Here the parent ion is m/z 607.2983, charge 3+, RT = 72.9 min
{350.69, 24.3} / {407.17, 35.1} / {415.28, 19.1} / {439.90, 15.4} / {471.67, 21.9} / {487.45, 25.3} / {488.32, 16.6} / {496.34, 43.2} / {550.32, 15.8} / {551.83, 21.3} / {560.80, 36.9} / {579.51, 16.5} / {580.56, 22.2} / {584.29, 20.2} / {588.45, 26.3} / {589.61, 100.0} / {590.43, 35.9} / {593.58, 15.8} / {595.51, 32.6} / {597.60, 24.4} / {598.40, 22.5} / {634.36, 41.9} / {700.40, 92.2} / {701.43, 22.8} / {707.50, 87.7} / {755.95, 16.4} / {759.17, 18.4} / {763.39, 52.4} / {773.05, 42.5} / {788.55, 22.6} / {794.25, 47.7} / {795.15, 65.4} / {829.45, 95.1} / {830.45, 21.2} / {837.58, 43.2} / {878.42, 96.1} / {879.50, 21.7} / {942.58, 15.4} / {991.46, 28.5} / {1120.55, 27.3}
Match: MVEQIVELDENLMEK (confidence 99%)
Chemical formula: C77H130N18O28S2
Matched intensity: 66%
Bonds covered: 8 of 14
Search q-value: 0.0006
Organism: Butyrivibrio fibrisolvens
Precursor neutral mass: 1818.873 Da
Assigned peaks: 878.42 (y7), 829.45 (b7), 700.40 (b6), 707.50 (b12++), 763.39 (y6), 496.34 (y8++), 837.58 (b14++), 773.05 (b13++), 634.36 (y5), 560.80 (y9++), 407.17 (y3), 991.46 (y8), 1120.55 (y9), 487.45 (y8-H2O++), 350.69 (b6++), 701.43 (b6 iso1), 471.67 (b8++), 879.50 (y7 iso1), 551.83 (y9-H2O++), 830.45 (b7 iso1), 584.29 (b5-NH3), 415.28 (b7++), 439.90 (y7++), 942.58 (b8)

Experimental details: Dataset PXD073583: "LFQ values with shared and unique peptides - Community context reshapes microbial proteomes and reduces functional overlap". Sample conditions: medium: YCFA medium. Protease used: trypsin. Fragmentation = CID. Low-resolution MS/MS; allow 0.5 m/z on fragment masses.